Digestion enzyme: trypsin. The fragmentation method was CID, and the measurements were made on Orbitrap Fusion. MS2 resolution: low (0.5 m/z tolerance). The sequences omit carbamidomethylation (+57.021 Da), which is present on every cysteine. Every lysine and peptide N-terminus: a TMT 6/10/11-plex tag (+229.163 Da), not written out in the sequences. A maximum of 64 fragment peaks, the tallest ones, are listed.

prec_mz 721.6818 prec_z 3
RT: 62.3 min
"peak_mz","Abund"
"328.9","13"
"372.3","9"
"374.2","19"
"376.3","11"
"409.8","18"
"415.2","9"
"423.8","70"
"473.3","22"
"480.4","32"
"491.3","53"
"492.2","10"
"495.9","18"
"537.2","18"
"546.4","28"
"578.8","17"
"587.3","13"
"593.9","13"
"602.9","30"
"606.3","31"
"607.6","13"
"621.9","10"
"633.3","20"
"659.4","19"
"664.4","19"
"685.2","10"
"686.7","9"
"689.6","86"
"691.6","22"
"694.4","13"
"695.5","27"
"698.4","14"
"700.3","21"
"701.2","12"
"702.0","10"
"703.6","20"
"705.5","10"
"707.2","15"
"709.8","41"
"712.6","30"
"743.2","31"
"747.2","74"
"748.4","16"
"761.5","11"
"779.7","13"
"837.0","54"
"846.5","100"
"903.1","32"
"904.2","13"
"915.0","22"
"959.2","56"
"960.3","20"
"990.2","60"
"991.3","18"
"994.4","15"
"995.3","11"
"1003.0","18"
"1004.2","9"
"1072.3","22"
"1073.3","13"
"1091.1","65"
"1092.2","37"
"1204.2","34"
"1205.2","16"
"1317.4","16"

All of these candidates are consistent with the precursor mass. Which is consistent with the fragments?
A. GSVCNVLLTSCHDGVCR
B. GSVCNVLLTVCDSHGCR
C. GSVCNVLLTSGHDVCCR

Option A. Series b and y, matched ions: 24 for A, 17 for B and 21 for C.

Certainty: very strong, 99%
Ions assigned: 374.2: b2 or b5^2+; 491.3: y4; 492.2: y4 13C; 495.9: y8^2+; 537.2: b8^2+ or y9-H2O^2+; 546.4: y9^2+; 587.3: b9^2+; 602.9: y10^2+; 606.3: y5; 621.9: b10-H2O^2+; 633.3: b4; 659.4: y11^2+; 743.2: y6; 747.2: b5; 748.4: b5 13C; 779.7: b12^2+; 837.0: b13^2+; 903.1: y7; 904.2: y7 13C; 915.0: b15^2+; 959.2: b7; 960.3: b7 13C; 990.2: y8; 991.3: y8 13C; 1072.3: b8; 1073.3: b8 13C; 1091.1: y9; 1092.2: y9 13C; 1204.2: y10; 1205.2: y10 13C; 1317.4: y11